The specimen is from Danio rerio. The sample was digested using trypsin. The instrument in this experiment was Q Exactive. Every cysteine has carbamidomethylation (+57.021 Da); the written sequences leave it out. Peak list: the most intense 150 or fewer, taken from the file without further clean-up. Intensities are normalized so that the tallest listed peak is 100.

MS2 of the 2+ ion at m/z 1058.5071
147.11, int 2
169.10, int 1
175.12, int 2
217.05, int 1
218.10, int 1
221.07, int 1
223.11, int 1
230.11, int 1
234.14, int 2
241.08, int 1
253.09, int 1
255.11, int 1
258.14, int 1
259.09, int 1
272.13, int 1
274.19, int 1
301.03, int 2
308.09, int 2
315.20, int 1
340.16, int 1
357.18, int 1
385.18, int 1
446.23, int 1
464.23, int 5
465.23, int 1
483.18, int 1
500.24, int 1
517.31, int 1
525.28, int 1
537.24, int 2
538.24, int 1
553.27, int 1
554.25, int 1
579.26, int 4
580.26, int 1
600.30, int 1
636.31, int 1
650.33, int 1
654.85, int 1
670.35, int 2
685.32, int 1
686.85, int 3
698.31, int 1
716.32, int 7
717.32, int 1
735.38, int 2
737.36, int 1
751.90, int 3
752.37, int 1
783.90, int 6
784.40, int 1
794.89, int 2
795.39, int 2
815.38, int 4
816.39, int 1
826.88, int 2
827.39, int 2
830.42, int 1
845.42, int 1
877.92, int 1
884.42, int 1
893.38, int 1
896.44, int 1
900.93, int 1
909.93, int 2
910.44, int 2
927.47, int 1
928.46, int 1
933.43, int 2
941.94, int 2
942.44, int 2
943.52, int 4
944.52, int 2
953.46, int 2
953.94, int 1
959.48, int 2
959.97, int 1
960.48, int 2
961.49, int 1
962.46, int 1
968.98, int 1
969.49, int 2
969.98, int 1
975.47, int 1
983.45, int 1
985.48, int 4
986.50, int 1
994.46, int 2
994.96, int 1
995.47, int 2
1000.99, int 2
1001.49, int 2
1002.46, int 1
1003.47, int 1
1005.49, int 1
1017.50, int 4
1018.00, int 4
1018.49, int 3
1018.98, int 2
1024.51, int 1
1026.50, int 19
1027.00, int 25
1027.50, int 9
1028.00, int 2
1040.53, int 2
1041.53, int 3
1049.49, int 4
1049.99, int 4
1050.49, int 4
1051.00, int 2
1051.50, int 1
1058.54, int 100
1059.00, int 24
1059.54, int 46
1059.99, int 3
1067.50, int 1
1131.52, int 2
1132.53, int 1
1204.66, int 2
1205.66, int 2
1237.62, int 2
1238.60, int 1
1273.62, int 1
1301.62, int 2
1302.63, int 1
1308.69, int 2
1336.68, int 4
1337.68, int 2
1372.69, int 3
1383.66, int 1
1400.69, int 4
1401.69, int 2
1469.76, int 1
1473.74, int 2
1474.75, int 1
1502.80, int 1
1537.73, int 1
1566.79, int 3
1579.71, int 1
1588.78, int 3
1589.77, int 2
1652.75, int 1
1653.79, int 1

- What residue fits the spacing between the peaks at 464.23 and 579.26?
  The spacing comes out at 115.03. That corresponds to aspartate (D), residue mass 115.03.

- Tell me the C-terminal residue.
  Lysine, i.e. K.

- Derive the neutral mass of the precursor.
  Neutral mass: 2115.000 Da; formula: (m/z − 1.00728) × 2.

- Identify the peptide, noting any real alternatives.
  DRVEAVNM[Oxidation]AEGIVHDTESK (near certain, 99%)

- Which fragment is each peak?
  147.11 y1, 234.14 y2, 464.23 y4, 579.26 y5, 716.32 y6, 815.38 y7, 985.48 y9, 1000.99 y18²⁺, 272.13 b2, 500.24 b4, 670.35 b6, 1002.46 b9, 1131.52 b10, 1301.62 b12, 1400.69 b13, 1537.73 b14, 1652.75 b15, 826.88 b15²⁺, 941.94 b17²⁺, 446.23 y4-H2O, 698.31 y6-H2O, 968.98 y18-CH4SO²⁺, 255.11 b2-NH3, 553.27 b5-H2O, 554.25 b5-NH3, 1237.62 b12-CH4SO, 1336.68 b13-CH4SO, 1383.66 b13-NH3, 1473.74 b14-CH4SO, 1588.78 b15-CH4SO, 933.43 b17-NH3²⁺, 1273.62 a12, 1372.69 a13, 1026.50 p-CH4SO²⁺, 1049.49 p-H2O²⁺, 483.18 internal-HDTE, 465.23 y4+i, 580.26 y5+i, 717.32 y6+i, 816.39 y7+i, 827.39 b15²⁺+i, 942.44 b17²⁺+i, 1001.49 y18²⁺+i, 1027.00 p-CH4SO²⁺+i, 1027.50 p-CH4SO²⁺+2i, 1028.00 p-CH4SO²⁺+3i, 1049.99 p-H2O²⁺+i, 1050.49 p-H2O²⁺+2i, 1051.00 p-H2O²⁺+3i, 1132.53 b10+i, 1302.63 b12+i, 1337.68 b13-CH4SO+i, 1401.69 b13+i, 1474.75 b14-CH4SO+i, 1589.77 b15-CH4SO+i